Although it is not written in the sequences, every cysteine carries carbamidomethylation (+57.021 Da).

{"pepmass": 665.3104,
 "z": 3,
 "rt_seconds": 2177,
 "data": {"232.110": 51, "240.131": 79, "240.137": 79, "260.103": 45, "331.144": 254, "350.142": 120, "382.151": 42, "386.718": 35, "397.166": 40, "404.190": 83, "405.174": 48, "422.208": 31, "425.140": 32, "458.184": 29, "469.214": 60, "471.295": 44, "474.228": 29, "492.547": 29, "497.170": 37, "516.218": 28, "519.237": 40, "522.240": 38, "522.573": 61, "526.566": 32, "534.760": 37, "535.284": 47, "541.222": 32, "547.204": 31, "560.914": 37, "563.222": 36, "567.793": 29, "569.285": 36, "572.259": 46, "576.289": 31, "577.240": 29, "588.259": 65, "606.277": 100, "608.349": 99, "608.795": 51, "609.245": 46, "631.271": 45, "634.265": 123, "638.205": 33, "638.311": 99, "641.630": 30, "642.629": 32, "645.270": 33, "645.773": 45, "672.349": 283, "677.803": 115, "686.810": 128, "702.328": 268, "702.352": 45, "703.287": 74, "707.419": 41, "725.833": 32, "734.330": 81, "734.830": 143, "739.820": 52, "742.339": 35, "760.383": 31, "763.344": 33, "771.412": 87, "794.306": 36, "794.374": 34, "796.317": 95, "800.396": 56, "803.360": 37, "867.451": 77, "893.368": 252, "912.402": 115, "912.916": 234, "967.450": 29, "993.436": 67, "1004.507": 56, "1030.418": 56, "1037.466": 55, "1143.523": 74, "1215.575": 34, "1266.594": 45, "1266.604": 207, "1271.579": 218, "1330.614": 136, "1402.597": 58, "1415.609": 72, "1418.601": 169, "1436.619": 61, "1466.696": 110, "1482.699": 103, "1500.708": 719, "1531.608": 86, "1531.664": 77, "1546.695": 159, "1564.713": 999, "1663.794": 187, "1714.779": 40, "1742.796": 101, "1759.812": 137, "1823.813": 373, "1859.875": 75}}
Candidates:
1. AVCVPHDFHCVHLQM[Oxidation]K [99%]
Mods: oxidation on M15 | Share of listed intensity explained: 48% | Cleavages seen: 12 of 15 | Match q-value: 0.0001 | Source protein: Serpin peptidase inhibitor, clade G (C1 inhibitor), member 1 (serping1, A0A8C9Z060) | Observed mass: 1992.909 Da | Order taken from the database: H9-C10, Q14-K16
Ion assignments:
mz,ion
422.208,y3
535.284,y4
672.349,y5
771.412,y6
534.760,y8^2
1215.575,y9
1330.614,y10
734.330,y11^2
1564.713,y12
1663.794,y13
1823.813,y14
912.402,y14^2
641.630,y15^3
331.144,b3
405.174,y3-NH3
471.295,y4-CH4SO
608.349,y5-CH4SO
707.419,y6-CH4SO
867.451,y7-CH4SO
1004.507,y8-CH4SO
1266.604,y10-CH4SO
725.833,y11-NH3^2
1500.708,y12-CH4SO
1546.695,y12-H2O
1759.812,y14-CH4SO
397.166,internal-HCV
794.306,internal-PHDFHC
734.830,y11^2 13C

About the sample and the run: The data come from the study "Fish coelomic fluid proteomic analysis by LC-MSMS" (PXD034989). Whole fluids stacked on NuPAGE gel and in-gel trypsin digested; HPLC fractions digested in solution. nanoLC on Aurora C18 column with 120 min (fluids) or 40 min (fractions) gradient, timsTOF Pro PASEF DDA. enzyme=trypsin. Tandem mass spectra were obtained on timsTOF Pro.